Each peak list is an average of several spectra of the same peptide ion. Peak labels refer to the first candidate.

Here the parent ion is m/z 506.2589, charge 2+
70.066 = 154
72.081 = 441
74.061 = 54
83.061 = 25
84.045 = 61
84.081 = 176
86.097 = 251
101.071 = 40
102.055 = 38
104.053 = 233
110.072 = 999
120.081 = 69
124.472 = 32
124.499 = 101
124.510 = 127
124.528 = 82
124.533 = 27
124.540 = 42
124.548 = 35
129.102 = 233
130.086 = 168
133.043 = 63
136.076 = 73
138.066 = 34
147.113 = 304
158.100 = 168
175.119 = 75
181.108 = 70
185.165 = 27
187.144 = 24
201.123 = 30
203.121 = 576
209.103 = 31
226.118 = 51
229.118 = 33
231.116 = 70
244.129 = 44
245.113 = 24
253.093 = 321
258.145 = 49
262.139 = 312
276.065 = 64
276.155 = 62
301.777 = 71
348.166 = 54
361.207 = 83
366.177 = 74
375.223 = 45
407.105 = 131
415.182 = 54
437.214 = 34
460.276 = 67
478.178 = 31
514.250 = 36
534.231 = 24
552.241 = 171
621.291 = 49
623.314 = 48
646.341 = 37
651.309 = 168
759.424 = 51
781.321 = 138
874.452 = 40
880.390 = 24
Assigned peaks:
ion	m/z
imm. H	110.072
imm. V	72.081
b2	253.093
y2	262.139
y1	147.113
imm. L/I	86.097
y1-H2O	129.102
imm. K-NH3	84.081
b5	552.241
y1-NH3	130.086
b6	651.309
y3	361.207
b3	366.177
y4	460.276
int DIAD	415.182
b3-H2O	348.166
y7	759.424
a6	623.314
y2-H2O	244.129
y8	874.452
y6	646.341
b4	437.214
int DI	229.118
int DI-CO	201.123
y2-NH3	245.113
b5-H2O	534.231
Candidate sequences:
1. HDIADVVDK 99%
PTMs: none; Share of listed intensity explained: 58%; From protein: Tryptophan biosynthesis protein TrpCF (trpC, P00909)

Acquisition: Source species: Escherichia coli. Fragmentation | HCD.